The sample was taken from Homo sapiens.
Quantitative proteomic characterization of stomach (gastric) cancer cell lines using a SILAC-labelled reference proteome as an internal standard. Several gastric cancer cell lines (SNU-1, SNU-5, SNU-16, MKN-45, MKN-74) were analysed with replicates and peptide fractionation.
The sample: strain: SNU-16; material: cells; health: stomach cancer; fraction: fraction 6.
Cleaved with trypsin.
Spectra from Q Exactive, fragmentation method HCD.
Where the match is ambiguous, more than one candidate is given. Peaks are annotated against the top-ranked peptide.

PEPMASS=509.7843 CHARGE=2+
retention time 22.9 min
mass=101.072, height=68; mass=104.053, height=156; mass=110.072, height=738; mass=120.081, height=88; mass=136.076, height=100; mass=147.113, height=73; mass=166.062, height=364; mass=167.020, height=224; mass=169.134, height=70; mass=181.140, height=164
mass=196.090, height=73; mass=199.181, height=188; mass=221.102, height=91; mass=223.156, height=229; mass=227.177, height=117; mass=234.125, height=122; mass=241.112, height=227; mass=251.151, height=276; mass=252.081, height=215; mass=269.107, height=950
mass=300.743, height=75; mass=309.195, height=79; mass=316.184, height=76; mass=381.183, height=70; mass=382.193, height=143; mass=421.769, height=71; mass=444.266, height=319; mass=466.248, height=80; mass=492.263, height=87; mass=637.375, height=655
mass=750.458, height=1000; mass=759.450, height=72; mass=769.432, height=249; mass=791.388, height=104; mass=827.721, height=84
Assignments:
mz,ion
181.140,y_1
637.375,y_5
750.458,y_6
444.266,y_7++
269.107,b_2
382.193,b_3
241.112,a_2
223.156,internal HL-CO
251.151,internal HL
101.072,imm. Q
104.053,imm. M
110.072,imm. H
Best match: MHLSQIQR(+6.02), probability 99%
Modified residues: a heavy SILAC label on R8
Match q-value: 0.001
Taxon: Homo sapiens
Measured neutral mass: 1017.554 Da
Order not shown by the fragments: S4-Q7